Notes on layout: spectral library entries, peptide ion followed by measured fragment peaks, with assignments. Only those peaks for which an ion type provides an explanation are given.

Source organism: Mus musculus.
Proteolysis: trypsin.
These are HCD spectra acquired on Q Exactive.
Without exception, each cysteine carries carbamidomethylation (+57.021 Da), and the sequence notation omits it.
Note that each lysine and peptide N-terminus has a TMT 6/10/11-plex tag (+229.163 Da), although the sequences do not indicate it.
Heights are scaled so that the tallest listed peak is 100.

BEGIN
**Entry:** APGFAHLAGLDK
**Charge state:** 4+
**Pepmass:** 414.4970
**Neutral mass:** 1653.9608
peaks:
110.071;100 immonium H
120.081;16 immonium F
230.170;69 intact tag
273.211;14 a1
301.207;45 b1
376.275;44 y1
405.725;28 b6^2
462.268;10 b7^2
491.302;25 y2
602.349;11 b4
673.385;49 b5
END
Posterior probability: 99%

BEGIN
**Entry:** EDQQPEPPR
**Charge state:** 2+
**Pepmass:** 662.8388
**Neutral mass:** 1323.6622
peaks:
112.087;6 immonium R-NH3
175.119;47 y1
227.102;9 int PE
230.170;21 intact tag
255.145;21 y2-NH3
272.171;8 y2
331.217;10 a1
351.213;8 y3-H2O
352.198;49 y3-NH3
359.212;18 b1
369.224;100 y3
474.239;50 b2
595.319;13 y5
602.297;24 b3
702.361;12 a4
730.356;52 b4
827.406;6 b5
834.411;6 y7-NH3
851.436;30 y7
928.455;20 a6
956.450;40 b6
966.462;9 y8
END
Posterior probability: 99%

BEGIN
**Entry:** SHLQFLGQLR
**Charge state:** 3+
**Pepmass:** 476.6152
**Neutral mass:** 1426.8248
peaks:
101.071;30 immonium Q
110.071;24 immonium H
120.081;25 immonium F
158.092;9 y1-NH3
175.119;26 y1
186.087;11 int GQ
227.634;19 b2^2
230.170;20 intact tag
233.164;6 int FL-CO
242.149;5 int LQ
261.159;4 int FL
271.176;12 y2-NH3
284.176;6 b3^2
289.207;6 a1
299.171;10 int LGQ
317.202;30 b1
348.205;27 b4^2
426.265;28 a2
436.250;13 b2-H2O
454.260;100 b2
456.255;6 y4-NH3
473.282;39 y4
539.349;8 a3
567.344;30 b3
586.366;29 y5
695.402;7 b4
733.434;31 y6
844.465;13 y7-NH3
861.492;10 y7
END
Posterior probability: 99%

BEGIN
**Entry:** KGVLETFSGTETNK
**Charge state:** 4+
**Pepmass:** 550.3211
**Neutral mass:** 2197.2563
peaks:
102.055;31 immonium E
120.081;100 immonium F
230.170;87 intact tag
358.264;13 y1-H2O
372.262;18 b3^2
376.275;66 y1
428.804;24 b4^2
473.290;13 y2-NH3
490.318;55 y2
493.325;88 b5^2
534.844;36 b6-H2O^2
543.849;99 b6^2
591.365;47 y3
608.378;11 b7-H2O^2
617.383;37 b7^2
651.894;17 b8-H2O^2
660.898;25 b8^2
680.405;12 b9-H2O^2
689.409;19 b9^2
702.397;11 y4-H2O
720.408;10 y4
730.928;20 b10-H2O^2
END
Posterior probability: 99%

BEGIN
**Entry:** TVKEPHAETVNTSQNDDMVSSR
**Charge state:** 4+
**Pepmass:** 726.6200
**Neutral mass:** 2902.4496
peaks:
110.071;41 immonium H
175.119;45 y1
216.098;23 int NT
230.170;64 intact tag
349.183;41 y3
384.237;41 b6^3
448.251;31 y4
450.930;50 b8^3
458.796;100 b4^2
484.613;30 b9^3
507.323;38 b5^2
555.651;22 b11^3
575.852;81 b6^2
579.292;63 y5
611.371;26 b7^2
675.892;54 b8^2
694.318;47 y6
717.411;49 b9-H2O^2
775.952;23 b10^2
809.344;33 y7
832.971;27 b11^2
923.387;57 y8
1034.425;28 y9-NH3
1051.444;22 y9
1138.480;22 y10
END
Posterior probability: 99%